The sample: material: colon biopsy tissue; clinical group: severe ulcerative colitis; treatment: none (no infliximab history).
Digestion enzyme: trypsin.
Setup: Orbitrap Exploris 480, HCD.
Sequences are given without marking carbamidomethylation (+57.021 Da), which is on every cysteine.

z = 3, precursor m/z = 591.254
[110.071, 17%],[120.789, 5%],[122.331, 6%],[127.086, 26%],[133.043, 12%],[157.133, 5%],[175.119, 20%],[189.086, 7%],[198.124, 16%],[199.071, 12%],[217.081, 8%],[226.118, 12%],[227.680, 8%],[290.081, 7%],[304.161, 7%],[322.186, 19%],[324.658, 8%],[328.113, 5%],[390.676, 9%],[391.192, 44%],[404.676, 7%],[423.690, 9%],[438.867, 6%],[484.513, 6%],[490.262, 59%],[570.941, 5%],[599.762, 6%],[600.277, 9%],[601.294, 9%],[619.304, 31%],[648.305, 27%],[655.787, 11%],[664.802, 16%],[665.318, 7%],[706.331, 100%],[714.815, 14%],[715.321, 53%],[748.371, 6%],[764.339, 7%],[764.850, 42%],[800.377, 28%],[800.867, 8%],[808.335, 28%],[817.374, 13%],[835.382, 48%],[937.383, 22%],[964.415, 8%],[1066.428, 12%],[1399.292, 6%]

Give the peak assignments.
175.12 -> y1 | 304.16 -> y2 | 391.19 -> y3 | 490.26 -> y4 | 619.30 -> y5 | 706.33 -> y6 | 835.38 -> y7 | 964.42 -> y8 | 322.19 -> b3 | 648.31 -> b6 | 324.66 -> b6(2+) | 808.34 -> b7 | 404.68 -> b7(2+) | 937.38 -> b8 | 1066.43 -> b9 | 601.29 -> y5-18 | 817.37 -> y7-18 | 157.13 -> a2 | 189.09 -> int. ES-28 | 199.07 -> int. ES-18 | 217.08 -> int. ES | 290.08 -> int. CE | 110.07 -> immonium H | 133.04 -> immonium C(cam)

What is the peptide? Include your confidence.
AIHPDNCEESEVSER
Posterior probability: 0.99